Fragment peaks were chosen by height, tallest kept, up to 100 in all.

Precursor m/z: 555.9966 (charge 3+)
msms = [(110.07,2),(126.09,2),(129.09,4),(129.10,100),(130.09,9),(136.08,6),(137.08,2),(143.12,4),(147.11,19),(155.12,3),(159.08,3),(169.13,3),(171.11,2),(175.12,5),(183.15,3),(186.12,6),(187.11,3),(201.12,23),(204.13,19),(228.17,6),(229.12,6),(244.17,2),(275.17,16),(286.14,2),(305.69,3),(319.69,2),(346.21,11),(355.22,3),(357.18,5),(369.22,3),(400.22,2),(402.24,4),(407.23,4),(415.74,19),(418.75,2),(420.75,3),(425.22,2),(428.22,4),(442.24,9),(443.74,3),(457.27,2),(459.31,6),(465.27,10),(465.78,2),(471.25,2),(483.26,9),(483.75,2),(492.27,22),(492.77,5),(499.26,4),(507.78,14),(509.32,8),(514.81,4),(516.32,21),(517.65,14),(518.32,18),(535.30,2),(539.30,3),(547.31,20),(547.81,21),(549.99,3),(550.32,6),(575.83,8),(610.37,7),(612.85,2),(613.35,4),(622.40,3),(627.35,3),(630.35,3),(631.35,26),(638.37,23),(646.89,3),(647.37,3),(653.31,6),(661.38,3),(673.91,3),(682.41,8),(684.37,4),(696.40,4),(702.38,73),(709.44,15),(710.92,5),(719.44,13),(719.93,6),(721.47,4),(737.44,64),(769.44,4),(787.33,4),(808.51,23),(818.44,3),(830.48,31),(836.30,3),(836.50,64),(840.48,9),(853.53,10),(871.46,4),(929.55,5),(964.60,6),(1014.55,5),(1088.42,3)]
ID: DLGRPVVVKADGLAAGK
Estimated confidence: 99%
Formula: C73H128N22O22
Cleavages seen: 15 of 16
From protein: Phosphoribosylamine--glycine ligase (purD, A0A4V0YQQ2)
Residues: 135-151
Precursor neutral mass: 1664.968 Da
Order not fixed by the main ion series: G12-L13
Assigned peaks:
ion	m/z
y1-18	129.10
y8	702.38
b8	836.50
b7	737.44
y9	830.48
y7	631.35
b6	638.37
a2	201.12
a8	808.51
y6	516.32
y1	147.11
y2	204.13
y9^2+	415.74
b10^2+	518.32
y3	275.17
a7	709.44
y16^3+	517.65
y15^2+	719.44
y4	346.21
y10^2+	465.27
b4	442.24
y1-17	130.09
y14-17^2+	682.41
b10-18^2+	509.32
b11^2+	575.83
a6	610.37
b9	964.60
b2	229.12
y2-18	186.12
precursor-17^3+	550.32
internal VK	228.17
y10	929.55
y15-17^2+	710.92
internal ADGL	357.18
y9-17^2+	407.23
y8-18	684.37
b14^2+	696.40
y11^2+	514.81
internal LG-28	143.12
b5	539.30
y2-17	187.11
b7^2+	369.22
precursor-18^3+	549.99
b8^2+	418.75
b4-17	425.22
b6^2+	319.69
b3	286.14
internal LG	171.11

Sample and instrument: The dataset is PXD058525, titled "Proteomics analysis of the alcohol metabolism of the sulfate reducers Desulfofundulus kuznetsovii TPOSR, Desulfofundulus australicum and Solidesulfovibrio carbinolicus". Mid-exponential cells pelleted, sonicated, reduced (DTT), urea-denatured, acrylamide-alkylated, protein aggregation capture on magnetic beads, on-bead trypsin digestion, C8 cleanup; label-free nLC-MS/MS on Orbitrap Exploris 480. Proteins were digested with trypsin. Fragmentation by HCD; spectra measured on Orbitrap Exploris 480.